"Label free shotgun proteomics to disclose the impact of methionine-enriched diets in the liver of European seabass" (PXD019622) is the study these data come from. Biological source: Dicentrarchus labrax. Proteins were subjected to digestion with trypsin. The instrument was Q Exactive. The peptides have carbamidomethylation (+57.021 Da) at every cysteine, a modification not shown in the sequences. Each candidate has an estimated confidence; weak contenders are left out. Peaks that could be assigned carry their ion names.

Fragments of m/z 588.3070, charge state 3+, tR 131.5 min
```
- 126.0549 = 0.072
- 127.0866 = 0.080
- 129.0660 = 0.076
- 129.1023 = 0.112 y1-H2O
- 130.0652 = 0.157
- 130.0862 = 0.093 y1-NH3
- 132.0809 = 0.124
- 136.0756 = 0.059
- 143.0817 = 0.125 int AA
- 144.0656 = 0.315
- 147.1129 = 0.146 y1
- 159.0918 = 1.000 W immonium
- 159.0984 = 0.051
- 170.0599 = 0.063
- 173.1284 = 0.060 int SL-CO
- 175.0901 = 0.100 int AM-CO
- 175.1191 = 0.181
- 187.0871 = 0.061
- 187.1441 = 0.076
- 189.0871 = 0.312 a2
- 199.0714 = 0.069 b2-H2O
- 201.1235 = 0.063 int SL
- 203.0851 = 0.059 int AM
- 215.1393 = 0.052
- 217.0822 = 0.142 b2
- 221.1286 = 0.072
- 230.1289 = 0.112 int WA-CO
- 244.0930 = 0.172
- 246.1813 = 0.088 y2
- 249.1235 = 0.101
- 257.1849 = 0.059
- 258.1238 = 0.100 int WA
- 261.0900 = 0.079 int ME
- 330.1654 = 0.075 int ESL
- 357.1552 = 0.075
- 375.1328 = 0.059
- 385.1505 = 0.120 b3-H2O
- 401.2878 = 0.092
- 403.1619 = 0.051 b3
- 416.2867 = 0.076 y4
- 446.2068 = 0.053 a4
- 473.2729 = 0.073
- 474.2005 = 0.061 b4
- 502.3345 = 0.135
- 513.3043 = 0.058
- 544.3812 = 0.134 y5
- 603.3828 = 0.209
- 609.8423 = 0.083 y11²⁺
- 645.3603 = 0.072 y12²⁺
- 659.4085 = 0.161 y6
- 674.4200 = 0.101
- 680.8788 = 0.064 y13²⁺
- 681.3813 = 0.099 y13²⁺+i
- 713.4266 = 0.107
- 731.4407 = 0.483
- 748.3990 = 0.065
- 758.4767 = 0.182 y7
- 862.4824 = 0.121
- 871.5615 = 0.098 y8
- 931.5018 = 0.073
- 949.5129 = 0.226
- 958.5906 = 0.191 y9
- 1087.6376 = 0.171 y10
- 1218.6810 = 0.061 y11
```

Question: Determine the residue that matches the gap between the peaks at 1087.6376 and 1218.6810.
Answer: Difference 131.0434, in line with methionine (M) (residue mass 131.0405).

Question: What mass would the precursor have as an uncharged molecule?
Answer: In daltons, 1761.899, from (m/z − 1.00728) × 3.

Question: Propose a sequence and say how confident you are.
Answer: DTWAAMESLVDKGLVK (prob. 0.99)

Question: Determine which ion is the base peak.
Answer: The ion at m/z 159.0918 is W immonium, corresponding to the immonium ion of tryptophan.

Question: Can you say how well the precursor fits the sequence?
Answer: By calculation the m/z is 588.3063, which means an error of +1.2 ppm.

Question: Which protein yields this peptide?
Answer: alcohol dehydrogenase (NADP(+)) (akr1a1a, A0A8P4KB92), residues 145 to 160.

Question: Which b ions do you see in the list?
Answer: b2, b3 and b4.